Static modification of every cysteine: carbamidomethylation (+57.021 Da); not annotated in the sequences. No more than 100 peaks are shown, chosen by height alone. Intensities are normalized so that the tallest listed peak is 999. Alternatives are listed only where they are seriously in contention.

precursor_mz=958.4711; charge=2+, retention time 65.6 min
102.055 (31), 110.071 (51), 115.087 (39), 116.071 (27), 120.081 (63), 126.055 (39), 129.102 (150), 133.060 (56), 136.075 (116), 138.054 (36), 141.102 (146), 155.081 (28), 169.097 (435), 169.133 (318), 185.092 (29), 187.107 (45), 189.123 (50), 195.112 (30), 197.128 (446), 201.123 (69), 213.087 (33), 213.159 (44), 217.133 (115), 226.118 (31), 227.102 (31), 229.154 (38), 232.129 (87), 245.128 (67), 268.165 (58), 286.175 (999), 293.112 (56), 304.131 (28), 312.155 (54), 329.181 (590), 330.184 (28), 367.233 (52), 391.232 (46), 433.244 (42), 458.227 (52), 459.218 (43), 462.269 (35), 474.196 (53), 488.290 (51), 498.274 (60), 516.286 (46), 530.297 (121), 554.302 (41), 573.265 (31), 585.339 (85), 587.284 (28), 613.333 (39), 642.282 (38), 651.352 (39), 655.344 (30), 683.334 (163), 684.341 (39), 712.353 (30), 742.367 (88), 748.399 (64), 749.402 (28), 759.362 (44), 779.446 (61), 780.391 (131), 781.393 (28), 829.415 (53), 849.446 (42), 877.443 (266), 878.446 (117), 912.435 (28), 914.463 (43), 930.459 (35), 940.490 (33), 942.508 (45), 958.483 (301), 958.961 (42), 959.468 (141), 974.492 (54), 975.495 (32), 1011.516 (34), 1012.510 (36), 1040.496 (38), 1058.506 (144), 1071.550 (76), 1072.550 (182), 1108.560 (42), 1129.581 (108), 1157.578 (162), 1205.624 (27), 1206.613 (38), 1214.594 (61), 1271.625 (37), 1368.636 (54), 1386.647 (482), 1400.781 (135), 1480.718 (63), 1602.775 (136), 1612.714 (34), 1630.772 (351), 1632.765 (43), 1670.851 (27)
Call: EVRVEESTQVGGDPFPAV
Estimated probability: 99%
Mods: none
Precursor error: -2.4 ppm
Intensity explained: 41%
Bonds covered: 12 of 17
From protein: Filamin-C (Flnc, Q8VHX6)
Neutral mass: 1914.928 Da
Order taken from the database: E1-E5, A17-V18
What each peak is:
* 102.055 = a1
* 120.081 = immonium F
* 189.123 = y2
* 201.123 = a2
* 268.165 = y3-H2O
* 286.175 = y3
* 329.181 = TQV internal
* 330.184 = TQV internal isotope
* 433.244 = y4
* 530.297 = y5
* 613.333 = b5
* 742.367 = b6
* 759.362 = y8
* 829.415 = b7
* 912.435 = b8-H2O
* 930.459 = b8
* 1040.496 = b9-H2O
* 1058.506 = b9
* 1129.581 = a10
* 1157.578 = b10
* 1214.594 = b11
* 1271.625 = b12
* 1368.636 = b13-H2O
* 1386.647 = b13
* 1602.775 = a15
* 1630.772 = b15

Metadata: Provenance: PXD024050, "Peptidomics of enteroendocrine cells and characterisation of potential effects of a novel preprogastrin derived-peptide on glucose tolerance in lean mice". Sample source (organism): Mus musculus. Undigested sample; no protease applied. Acquisition was done on Q Exactive.